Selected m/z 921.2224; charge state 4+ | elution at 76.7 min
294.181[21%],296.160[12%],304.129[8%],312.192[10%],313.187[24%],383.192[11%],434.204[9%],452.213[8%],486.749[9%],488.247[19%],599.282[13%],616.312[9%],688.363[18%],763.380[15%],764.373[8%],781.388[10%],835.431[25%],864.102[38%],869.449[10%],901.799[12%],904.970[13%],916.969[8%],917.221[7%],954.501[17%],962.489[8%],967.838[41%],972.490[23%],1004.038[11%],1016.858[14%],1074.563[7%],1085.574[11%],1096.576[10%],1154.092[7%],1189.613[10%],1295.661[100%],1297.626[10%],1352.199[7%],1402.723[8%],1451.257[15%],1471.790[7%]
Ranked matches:
#1 QALSSFFPTLPDADNAVVAHEATTLLHFSLPSER (near certain)
Elemental formula: C166H253N43O52
Calculated mass: 3680.8475 Da
Precursor error: +3.5 ppm
Matched intensity: 87%
Cleavages seen: 18 of 33
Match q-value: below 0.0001
Protein match: tRNA-modifying protein YgfZ (plu3556, Q7N1C0)
Location: 128-161
Species: Photorhabdus laumondii
Ions assigned: 294.181 [internal PTL-H2O]; 296.160 [b3-NH3]; 312.192 [internal PTL]; 313.187 [b3]; 383.192 [b4-NH3]; 486.749 [y8++]; 488.247 [y4]; 616.312 [b6-H2O]; 688.363 [y6]; 763.380 [b7-H2O]; 764.373 [b7-H2O iso1]; 781.388 [b7]; 835.431 [y7]; 864.102 [y24+++]; 869.449 [y15++]; 901.799 [y25+++]; 904.970 [y16++]; 916.969 [prec-NH3++++]; 917.221 [prec-NH3++++ iso1]; 954.501 [y17++]; 967.838 [y27+++]; 972.490 [y8]; 1004.038 [y18++]; 1016.858 [y28+++]; 1074.563 [b10-H2O]; 1085.574 [y9]; 1096.576 [y20++]; 1154.092 [y21++]; 1295.661 [y24++]; 1352.199 [y25++]; 1402.723 [y26++]; 1471.790 [y13]

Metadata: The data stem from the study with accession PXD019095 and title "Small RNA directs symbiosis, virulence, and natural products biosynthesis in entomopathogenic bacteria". Sample source (organism): Photorhabdus laumondii. Enzymatic digestion was performed using trypsin. Instrument for these spectra: Q Exactive.